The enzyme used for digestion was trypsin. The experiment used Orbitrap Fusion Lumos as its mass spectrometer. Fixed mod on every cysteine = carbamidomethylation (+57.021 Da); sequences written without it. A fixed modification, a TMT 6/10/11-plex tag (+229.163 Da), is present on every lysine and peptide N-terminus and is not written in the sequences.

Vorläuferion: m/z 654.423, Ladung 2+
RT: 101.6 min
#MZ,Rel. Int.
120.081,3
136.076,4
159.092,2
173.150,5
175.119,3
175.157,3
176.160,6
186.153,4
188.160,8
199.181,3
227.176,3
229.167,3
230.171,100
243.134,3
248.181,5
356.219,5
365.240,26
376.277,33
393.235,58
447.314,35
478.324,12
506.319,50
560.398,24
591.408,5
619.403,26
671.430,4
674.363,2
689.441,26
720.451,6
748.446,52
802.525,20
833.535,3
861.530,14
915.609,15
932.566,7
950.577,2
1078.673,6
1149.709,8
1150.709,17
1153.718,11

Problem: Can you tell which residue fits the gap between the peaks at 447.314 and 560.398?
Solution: They sit 113.084 apart, and that matches leucine or isoleucine (L/I) (residue mass 113.084).

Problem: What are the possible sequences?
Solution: YLIEIAK
Confidence in the match: confident

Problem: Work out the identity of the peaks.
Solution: 136.08 [imm. Y], 199.18 [int LI-CO], 227.18 [int LI], 230.17 [intact tag], 243.13 [int IE], 356.22 [int LIE], 365.24 [a1], 376.28 [y1], 393.24 [b1], 447.31 [y2], 478.32 [a2], 506.32 [b2], 560.40 [y3], 591.41 [a3], 619.40 [b3], 671.43 [y4-H2O], 689.44 [y4], 720.45 [a4], 748.45 [b4], 802.53 [y5], 833.54 [a5], 861.53 [b5], 915.61 [y6], 932.57 [b6]

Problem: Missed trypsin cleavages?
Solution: Missed sites: 0.

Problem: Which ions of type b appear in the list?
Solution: b1, b2, b3, b4, b5 and b6.

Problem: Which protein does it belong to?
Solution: IST1 homolog (Ist1, Q9CX00), residues 165 to 171.